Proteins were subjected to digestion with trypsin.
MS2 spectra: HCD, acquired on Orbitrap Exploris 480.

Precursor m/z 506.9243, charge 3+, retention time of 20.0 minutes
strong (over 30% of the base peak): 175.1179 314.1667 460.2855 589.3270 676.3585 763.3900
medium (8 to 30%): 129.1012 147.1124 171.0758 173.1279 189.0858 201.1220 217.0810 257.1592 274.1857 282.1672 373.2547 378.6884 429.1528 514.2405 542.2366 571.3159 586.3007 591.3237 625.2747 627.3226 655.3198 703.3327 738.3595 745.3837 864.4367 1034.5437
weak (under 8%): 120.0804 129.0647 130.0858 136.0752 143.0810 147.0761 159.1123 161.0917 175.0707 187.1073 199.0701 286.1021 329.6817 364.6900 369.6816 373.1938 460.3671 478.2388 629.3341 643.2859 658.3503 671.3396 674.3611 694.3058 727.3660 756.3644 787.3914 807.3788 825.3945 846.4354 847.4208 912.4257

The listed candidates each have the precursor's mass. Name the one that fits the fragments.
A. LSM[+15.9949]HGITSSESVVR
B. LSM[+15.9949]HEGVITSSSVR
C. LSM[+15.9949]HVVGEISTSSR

LSM[+15.9949]HGITSSESVVR (A). For the b and y ions, the match counts are 16 for A, 6 for B and 5 for C.

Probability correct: 0.99
Peaks accounted for: y4 = 460.29 | y6 = 676.36 | y7 = 763.39 | y5 = 589.33 | y1 = 175.12 | y8 = 864.44 | b6 = 655.32 | b5 = 542.24 | y3 = 373.25 | y2 = 274.19 | internal TS = 189.09 | y13^2 = 703.33 | y11^2 = 586.30 | b7-H2O = 738.36 | y10 = 1034.54 | a5 = 514.24 | b2 = 201.12 | a2 = 173.13 | y2-NH3 = 257.16 | y5-H2O = 571.32 | internal TS-H2O = 171.08 | internal SE = 217.08 | a6 = 627.32 | y7-H2O = 745.38 | b7^2 = 378.69 | b6-CH4SO = 591.32 | internal SM[+15.9949]HG = 429.15 | y6-H2O = 658.35 | b7 = 756.36 | internal TS-CO = 161.09 | y13-CH4SO^2 = 671.34 | b5-CH4SO = 478.24 | internal SS = 175.07 | b9-H2O = 912.43 | internal SE-H2O = 199.07 | y6-H2O^2 = 329.68 | internal SV-CO = 159.11 | b8-H2O = 825.39 | internal SV = 187.11 | b7-H2O^2 = 369.68 | y7-H2O^2 = 373.19 | internal SS-CO = 147.08